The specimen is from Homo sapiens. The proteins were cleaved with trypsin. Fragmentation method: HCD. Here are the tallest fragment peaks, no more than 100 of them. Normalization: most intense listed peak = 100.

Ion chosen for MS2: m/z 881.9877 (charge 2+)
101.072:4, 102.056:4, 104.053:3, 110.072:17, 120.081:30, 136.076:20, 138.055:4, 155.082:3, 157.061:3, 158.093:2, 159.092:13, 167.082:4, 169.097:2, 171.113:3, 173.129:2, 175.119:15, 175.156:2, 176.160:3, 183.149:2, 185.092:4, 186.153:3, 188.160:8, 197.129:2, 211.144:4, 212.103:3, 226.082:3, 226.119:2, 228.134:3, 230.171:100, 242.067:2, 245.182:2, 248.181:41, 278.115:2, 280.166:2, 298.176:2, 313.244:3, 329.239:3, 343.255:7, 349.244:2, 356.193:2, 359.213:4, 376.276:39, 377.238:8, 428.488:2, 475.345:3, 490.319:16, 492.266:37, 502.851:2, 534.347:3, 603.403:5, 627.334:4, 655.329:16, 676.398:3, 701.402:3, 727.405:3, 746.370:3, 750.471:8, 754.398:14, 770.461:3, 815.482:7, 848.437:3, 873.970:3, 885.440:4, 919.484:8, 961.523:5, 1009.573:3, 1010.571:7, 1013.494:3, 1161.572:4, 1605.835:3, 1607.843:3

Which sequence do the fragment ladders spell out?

Converting the precursor at m/z 881.9877 (2+) to neutral mass gives 1761.961 Da.

y fragments, read from the C-terminus, starting with one water and one proton (19.018):
y1 376.276: +357.258 = K(+229.16)
y2 490.319: +114.043 = N
y3 603.403: +113.084 = L/I
y4 750.471: +147.068 = F
y6 1009.573: +259.102 = a gap consistent with C(+57.02) + V, or M + Q
MH+ minus the last y ion: 753.40 = a gap (residues unknown)

From a start of one proton (1.007), the b ions read from the N-terminal end:
b1 377.238: +376.231 = F with the terminal +229.16
b2 492.266: +115.028 = D
b3 655.329: +163.063 = Y
b4 754.398: +99.069 = V
b5 885.440: +131.042 = M
b6 1013.494: +128.054 = Q

The spectrum is assigned to [TMT6plex]-FDYVMQFLNK[TMT6plex], calculated mass 1761.953 Da. These steps cannot tell L from I.

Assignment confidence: 99%
Peak annotations: 230.171 (tag ion); 376.276 (y1); 492.266 (b2); 120.081 (F immonium); 136.076 (Y immonium); 490.319 (y2); 655.329 (b3); 754.398 (b4); 750.471 (y4); 377.238 (b1); 603.403 (y3); 627.334 (a3); 101.072 (Q immonium); 885.440 (b5); 1013.494 (b6); 1009.573 (y6); 104.053 (M immonium); 349.244 (a1)